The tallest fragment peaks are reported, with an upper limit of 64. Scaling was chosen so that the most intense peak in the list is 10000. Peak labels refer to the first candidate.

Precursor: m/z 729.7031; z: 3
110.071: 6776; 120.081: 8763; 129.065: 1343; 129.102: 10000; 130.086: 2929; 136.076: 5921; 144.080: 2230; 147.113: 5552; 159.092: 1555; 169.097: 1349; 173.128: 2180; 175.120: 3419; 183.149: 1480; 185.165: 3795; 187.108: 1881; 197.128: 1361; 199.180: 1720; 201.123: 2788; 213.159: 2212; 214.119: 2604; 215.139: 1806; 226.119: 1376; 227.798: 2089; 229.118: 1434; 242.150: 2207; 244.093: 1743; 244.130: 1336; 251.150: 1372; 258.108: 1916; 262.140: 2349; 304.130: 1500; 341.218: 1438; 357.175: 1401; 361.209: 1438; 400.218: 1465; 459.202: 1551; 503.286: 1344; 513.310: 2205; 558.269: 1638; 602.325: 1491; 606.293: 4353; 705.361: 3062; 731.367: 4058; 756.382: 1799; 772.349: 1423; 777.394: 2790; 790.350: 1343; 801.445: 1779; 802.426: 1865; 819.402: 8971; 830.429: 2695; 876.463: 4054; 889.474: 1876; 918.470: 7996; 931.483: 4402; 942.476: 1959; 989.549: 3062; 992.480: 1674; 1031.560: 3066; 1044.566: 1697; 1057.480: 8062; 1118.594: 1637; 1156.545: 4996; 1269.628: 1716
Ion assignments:
147.113: y1 +K
262.140: y2 +D
361.209: y3 +V
606.293: y5 +NM
705.361: y6 +V
819.402: y7 +N
918.470: y8 +V
1031.560: y9 +L
244.130: b2 +DK
400.218: b4 +GV
513.310: b5 +L
756.382: b7 +QD
1057.480: b10 +GED
1156.545: b11 +V
1269.628: b12 +L
129.102: y1-H2O
130.086: y1-NH3
226.119: b2-H2O
341.218: internal VLQ
357.175: internal LQD
459.202: internal NVNM
Suggested sequence: DKGVLQDGEDVLVNVNMVDK [0.99]
Elemental formula: C92H155N25O34S | Error: -0.7 ppm | Bond coverage: 13 of 19 | Species: Mus musculus | Neutral mass: 2186.087 Da | Order not shown by the fragments: D1-K2, G3-V4, Q6-D7, G8-D10, N16-M17

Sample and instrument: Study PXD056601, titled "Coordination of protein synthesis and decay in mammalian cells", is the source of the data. This one is from Mus musculus. The sample was digested using trypsin. Note that the data were acquired on Orbitrap Exploris 480 with HCD fragmentation.